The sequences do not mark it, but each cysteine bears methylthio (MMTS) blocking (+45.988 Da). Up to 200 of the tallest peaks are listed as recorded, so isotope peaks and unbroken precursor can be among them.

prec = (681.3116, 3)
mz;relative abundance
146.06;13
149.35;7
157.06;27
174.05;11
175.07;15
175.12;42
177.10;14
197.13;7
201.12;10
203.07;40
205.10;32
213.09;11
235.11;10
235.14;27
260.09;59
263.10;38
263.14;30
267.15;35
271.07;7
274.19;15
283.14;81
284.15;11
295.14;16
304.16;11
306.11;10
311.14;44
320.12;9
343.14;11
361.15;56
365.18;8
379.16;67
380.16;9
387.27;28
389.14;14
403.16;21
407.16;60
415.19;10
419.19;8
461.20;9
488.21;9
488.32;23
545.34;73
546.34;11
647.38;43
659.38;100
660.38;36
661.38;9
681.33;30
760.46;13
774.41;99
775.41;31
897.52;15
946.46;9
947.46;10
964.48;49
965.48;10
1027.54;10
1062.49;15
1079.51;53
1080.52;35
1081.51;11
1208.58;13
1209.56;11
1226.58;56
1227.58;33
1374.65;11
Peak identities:
- 175.12: y1
- 274.19: y2
- 387.27: y3
- 488.32: y4
- 545.34: y5
- 659.38: y6
- 774.41: y7
- 964.48: y8
- 1079.51: y9
- 1226.58: y10
- 203.07: b2
- 260.09: b3
- 407.16: b4
- 946.46: y8-H2O
- 947.46: y8-NH3
- 1062.49: y9-NH3
- 1208.58: y10-H2O
- 1209.56: y10-NH3
- 389.14: b4-H2O
- 488.21: b5-H2O
- 175.07: a2
- 379.16: a4
- 177.10: GF-CO internal
- 205.10: GF internal
- 235.11: FD-CO internal
- 235.14: VY-CO internal
- 263.10: FD internal
- 263.14: VY internal
- 267.15: FF-CO internal
- 283.14: YF-CO internal
- 295.14: FF internal
- 304.16: GFV internal
- 306.11: DW(kyn) internal
- 311.14: YF internal
- 320.12: DGF internal
- 284.15: YF-CO internal iso1
- 380.16: a4 iso1
- 546.34: y5 iso1
- 660.38: y6 iso1
- 775.41: y7 iso1
- 965.48: y8 iso1
- 1227.58: y10 iso1
Rank 1: SDGFVYFFDW(kyn)DNGTLVR
Conf.: very likely
Not ruled out: none in contention
Modified residues: oxidation to kynurenine on W10; Molecular formula: C95H128N22O29; Calculated mass: 2040.9218 Da; Precursor mass error: -4.3 ppm; Explained intensity: 78%; Bonds covered: 13 of 16; Protein match: Coatomer subunit beta' (SEC27, P41811); Taxon: Saccharomyces cerevisiae; Measured neutral mass: 2040.913 Da

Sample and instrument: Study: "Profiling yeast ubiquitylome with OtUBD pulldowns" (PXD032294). Sample species: Saccharomyces cerevisiae. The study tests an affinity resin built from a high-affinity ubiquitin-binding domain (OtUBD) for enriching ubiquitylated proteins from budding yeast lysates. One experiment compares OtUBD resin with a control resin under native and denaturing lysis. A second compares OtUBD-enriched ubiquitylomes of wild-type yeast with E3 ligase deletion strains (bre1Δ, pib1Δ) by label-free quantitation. Sample details: material: whole cell lysate, affinity pulldown eluate; medium: YPD; time: mid-exponential phase. Digested with trypsin. Measured on Q Exactive.